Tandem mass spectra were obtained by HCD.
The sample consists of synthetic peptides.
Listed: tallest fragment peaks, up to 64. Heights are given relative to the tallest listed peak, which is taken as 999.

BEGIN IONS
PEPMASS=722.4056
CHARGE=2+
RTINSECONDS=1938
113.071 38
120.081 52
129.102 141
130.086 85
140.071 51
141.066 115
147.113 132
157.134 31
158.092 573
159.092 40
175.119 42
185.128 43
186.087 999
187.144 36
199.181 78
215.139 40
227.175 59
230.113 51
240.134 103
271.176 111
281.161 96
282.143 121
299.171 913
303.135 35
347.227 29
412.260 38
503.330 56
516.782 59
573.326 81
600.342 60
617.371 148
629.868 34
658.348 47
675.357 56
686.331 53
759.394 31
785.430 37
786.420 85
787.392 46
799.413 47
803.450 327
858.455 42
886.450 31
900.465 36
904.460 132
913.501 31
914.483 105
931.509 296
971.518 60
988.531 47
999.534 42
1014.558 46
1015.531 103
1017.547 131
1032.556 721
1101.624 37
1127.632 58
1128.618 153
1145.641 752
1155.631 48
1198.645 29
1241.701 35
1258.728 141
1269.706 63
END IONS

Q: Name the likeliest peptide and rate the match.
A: NAILTQWNRTVK
P(correct): 99%
Runners-up: none found

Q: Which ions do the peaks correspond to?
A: 147.11: y1, 347.23: y3, 503.33: y4, 617.37: y5, 803.45: y6, 931.51: y7, 1032.56: y8, 516.78: y8^2, 1145.64: y9, 573.33: y9^2, 1258.73: y10, 629.87: y10^2, 186.09: b2, 299.17: b3, 129.10: y1-H2O, 130.09: y1-NH3, 600.34: y5-NH3, 786.42: y6-NH3, 913.50: y7-H2O, 914.48: y7-NH3, 1015.53: y8-NH3, 1127.63: y9-H2O, 1128.62: y9-NH3, 1241.70: y10-NH3, 281.16: b3-H2O, 282.14: b3-NH3, 158.09: a2, 271.18: a3, 157.13: internal AI-CO, 185.13: internal AI, 187.14: internal LT-CO, 199.18: internal IL-CO, 215.14: internal LT, 227.18: internal IL, 230.11: internal TQ, 159.09: W immonium

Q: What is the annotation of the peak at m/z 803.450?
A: The peak at m/z 803.450 is the ion y6, which here means the last 6 residues (WNRTVK), charge 1+.